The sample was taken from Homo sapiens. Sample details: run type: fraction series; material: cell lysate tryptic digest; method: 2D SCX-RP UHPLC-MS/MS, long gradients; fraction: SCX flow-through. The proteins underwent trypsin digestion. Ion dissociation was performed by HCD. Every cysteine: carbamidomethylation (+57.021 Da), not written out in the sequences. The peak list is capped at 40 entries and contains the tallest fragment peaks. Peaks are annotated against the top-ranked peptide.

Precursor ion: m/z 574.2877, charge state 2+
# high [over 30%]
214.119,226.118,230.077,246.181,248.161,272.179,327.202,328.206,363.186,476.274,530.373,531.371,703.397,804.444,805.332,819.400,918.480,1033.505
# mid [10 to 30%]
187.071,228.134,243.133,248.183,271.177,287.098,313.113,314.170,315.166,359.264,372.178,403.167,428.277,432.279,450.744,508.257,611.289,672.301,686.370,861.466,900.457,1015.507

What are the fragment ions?
b2 (230.077) | y2 (248.161) | b3 (287.098) | y3 (363.186) | y9-18^2 (450.744) | y4 (476.274) | y10-18^2 (508.257) | b7 (672.301) | y6-17 (686.370) | y6 (703.397) | y7 (804.444) | y8 (861.466) | y9 (918.480) | y10-18 (1015.507) | y10 (1033.505)

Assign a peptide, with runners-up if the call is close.
1. (+43.01)-ADGGTQVIDTK (almost certain)